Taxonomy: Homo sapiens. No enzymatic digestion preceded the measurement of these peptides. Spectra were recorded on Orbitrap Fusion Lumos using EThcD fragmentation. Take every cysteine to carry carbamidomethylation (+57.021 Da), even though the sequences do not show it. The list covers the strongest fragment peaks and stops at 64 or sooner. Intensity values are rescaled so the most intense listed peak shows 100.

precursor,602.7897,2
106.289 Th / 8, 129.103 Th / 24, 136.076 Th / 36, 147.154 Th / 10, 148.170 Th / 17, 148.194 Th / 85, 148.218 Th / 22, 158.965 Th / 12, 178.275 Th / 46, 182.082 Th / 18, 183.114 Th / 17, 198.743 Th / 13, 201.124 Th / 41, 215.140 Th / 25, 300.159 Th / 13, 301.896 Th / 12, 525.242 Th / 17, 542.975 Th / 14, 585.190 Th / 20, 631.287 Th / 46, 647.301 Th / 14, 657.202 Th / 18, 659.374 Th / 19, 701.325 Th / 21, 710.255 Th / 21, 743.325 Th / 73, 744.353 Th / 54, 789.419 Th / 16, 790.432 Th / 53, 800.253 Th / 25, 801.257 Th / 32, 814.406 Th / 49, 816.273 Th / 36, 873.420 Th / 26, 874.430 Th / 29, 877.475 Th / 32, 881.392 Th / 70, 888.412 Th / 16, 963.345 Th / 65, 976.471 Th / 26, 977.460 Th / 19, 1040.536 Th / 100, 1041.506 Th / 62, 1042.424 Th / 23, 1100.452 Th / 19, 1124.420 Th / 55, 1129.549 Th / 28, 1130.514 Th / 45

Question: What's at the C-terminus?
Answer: Tyrosine, i.e. Y.

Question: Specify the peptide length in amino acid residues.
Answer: 10 residues long.

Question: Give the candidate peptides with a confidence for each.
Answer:
#1 EVSEIKSSYY [99%]

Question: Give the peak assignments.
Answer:
mz,ion
182.08,y1
647.30,y5
976.47,y8
631.29,z5
873.42,z7
790.43,c7
877.48,c8
1040.54,c9
874.43,z7+H
201.12,a2
136.08,imm. Y

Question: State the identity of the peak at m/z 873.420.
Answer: m/z 873.420 is labelled z7, which refers to the last 7 residues (EIKSSYY), charge 1+.

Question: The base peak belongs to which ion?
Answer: mz=1040.536; ion=c9; description=the first 9 residues (EVSEIKSSY), charge 1+